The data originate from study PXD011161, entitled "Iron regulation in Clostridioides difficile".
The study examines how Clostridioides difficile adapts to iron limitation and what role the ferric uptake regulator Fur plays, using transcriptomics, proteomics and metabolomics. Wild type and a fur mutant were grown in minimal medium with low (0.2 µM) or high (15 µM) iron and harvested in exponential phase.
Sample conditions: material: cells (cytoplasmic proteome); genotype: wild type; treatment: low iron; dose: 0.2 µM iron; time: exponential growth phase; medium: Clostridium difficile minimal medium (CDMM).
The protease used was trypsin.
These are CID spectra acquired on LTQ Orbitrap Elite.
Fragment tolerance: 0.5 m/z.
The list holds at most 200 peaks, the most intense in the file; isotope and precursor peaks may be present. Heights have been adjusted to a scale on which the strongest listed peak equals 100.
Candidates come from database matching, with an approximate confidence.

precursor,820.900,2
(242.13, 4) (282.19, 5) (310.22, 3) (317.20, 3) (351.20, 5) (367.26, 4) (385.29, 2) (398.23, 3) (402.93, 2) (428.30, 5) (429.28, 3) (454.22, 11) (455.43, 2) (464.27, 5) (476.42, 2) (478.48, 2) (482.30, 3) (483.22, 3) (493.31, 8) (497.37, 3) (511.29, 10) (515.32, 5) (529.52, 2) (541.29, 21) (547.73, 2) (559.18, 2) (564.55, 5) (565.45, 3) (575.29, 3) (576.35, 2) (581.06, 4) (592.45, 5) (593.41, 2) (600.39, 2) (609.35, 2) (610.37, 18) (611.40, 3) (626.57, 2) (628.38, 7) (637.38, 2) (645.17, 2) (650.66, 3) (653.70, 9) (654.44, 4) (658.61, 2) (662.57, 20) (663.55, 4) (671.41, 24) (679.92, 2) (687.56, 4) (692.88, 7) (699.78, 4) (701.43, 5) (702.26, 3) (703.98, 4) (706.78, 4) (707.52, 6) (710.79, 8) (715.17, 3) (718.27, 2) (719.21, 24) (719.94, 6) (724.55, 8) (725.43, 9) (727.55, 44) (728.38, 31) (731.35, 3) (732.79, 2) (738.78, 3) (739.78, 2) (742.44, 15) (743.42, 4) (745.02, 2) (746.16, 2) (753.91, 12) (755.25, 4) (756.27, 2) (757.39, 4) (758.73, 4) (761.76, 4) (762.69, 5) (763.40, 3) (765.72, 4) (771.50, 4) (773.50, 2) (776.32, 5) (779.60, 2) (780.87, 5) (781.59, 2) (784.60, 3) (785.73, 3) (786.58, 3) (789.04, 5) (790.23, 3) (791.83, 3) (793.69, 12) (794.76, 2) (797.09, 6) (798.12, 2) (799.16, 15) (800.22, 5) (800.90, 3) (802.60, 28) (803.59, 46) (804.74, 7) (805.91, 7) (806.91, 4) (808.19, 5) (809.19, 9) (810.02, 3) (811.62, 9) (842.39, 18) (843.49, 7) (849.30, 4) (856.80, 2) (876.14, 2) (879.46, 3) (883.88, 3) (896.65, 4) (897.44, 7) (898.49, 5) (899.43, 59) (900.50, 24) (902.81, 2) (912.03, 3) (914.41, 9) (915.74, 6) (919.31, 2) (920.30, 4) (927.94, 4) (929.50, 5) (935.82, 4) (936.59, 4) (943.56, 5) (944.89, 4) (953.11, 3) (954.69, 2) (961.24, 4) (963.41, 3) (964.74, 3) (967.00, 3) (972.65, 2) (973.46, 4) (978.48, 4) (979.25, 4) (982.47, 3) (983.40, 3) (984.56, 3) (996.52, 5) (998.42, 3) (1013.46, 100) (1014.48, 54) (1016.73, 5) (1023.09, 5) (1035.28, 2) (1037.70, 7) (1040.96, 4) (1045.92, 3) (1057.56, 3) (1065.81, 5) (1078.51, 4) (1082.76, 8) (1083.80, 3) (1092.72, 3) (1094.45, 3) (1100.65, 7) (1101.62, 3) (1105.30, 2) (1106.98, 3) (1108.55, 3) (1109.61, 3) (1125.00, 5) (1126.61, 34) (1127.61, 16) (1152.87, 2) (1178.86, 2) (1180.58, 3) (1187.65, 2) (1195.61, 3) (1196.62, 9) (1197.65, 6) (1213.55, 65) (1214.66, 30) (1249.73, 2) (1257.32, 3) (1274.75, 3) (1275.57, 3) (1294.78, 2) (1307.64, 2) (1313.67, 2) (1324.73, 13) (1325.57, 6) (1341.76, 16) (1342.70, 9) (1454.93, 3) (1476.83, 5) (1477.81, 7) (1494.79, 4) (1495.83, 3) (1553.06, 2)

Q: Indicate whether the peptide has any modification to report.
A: No modifications to list.

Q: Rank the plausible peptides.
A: VSIQSLNGDWSSGYK
Match probability: 99%

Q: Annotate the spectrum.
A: 310.22: y2 +YK, 367.26: y3 +G, 454.22: y4 +S, 541.29: y5 +S, 727.55: y6 +W, 842.39: y7 +D, 899.43: y8 +G, 1013.46: y9 +N, 1126.61: y10 +L, 1213.55: y11 +S, 1341.76: y12 +Q, 671.41: y12^2+, 428.30: b4, 515.32: b5 +S, 628.38: b6 +L, 742.44: b7 +N, 914.41: b9 +GD, 1100.65: b10 +W, 1187.65: b11 +S, 1494.79: b14 +SGY, 1108.55: y10-H2O, 1195.61: y11-H2O, 1196.62: y11-NH3, 662.57: y12-H2O^2+, 282.19: b3-H2O, 497.37: b5-H2O, 610.37: b6-H2O, 724.55: b7-H2O, 725.43: b7-NH3, 897.44: b9-NH3, 1313.67: b13-H2O, 600.39: a6, 743.42: b7 M+1, 843.49: y7 M+1, 898.49: b9-NH3 M+1, 900.50: y8 M+1, 1014.48: y9 M+1, 1101.62: b10 M+1, 1127.61: y10 M+1, 1197.65: y11-NH3 M+1, 1214.66: y11 M+1, 1342.70: y12 M+1, 1495.83: b14 M+1

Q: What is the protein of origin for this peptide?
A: Calcium-binding adhesion protein (SAMEA1402399_00753, A0AB74Q8X4), residues 579 to 593; number of other genes with the same peptide: 6.

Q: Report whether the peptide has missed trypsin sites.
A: None.